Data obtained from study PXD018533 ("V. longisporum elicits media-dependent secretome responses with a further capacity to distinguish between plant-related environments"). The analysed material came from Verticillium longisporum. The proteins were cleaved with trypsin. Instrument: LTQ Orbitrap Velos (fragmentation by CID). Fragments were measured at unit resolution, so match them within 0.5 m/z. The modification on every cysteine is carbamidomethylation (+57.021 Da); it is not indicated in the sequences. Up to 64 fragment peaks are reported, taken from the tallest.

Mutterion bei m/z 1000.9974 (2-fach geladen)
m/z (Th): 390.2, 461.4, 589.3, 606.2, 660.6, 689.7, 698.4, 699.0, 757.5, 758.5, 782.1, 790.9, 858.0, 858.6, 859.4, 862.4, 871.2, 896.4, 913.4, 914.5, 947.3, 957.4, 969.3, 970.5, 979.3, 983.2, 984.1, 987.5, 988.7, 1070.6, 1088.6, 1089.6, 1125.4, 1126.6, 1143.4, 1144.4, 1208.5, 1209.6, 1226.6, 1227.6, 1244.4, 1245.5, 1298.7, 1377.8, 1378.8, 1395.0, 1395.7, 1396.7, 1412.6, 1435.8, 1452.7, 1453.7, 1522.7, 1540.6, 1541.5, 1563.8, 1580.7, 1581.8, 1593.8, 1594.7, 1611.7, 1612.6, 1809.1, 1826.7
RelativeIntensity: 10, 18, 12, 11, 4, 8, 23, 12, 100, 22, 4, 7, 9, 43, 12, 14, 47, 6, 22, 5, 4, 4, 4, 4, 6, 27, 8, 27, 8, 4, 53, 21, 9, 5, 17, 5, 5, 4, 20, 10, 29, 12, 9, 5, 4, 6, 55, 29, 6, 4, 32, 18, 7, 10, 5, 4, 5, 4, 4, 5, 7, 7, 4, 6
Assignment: LFCQGPPLTETPAQASQR, probability 0.99
Modified residues: only the fixed ones | Precursor error: +0.8 ppm | Bond coverage: 13 of 17 | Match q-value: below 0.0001 | Residues the ladder does not order: L1-F2, P7-L8, P12-A13, S16-Q17
Labelled peaks:
390.2 → y3 +SQR
461.4 → y4 +A
757.5 → y7 +PAQ
858.6 → y8 +T
987.5 → y9 +E
1088.6 → y10 +T
1298.7 → y12 +PL
1395.7 → y13 +P
698.4 → y13^2
1452.7 → y14 +G
1580.7 → y15 +Q
790.9 → y15^2
871.2 → y16^2 +C
606.2 → b5
913.4 → b8 +PPL
1143.4 → b10 +TE
1244.4 → b11 +T
1412.6 → b13 +PA
1540.6 → b14 +Q
1611.7 → b15 +A
1826.7 → b17 +SQ
969.3 → y9-18
970.5 → y9-17
1070.6 → y10-18
1377.8 → y13-18
1435.8 → y14-17
1563.8 → y15-17
896.4 → b8-17
1125.4 → b10-18
1226.6 → b11-18
1522.7 → b14-18
1593.8 → b15-18
1594.7 → b15-17
589.3 → y5 or b5-17
758.5 → y7 isotope
859.4 → y8 isotope
914.5 → b8 isotope
1089.6 → y10 isotope
1144.4 → b10 isotope
1245.5 → b11 isotope
1396.7 → y13 isotope
1453.7 → y14 isotope
1541.5 → b14 isotope
1581.8 → y15 isotope
1612.6 → b15 isotope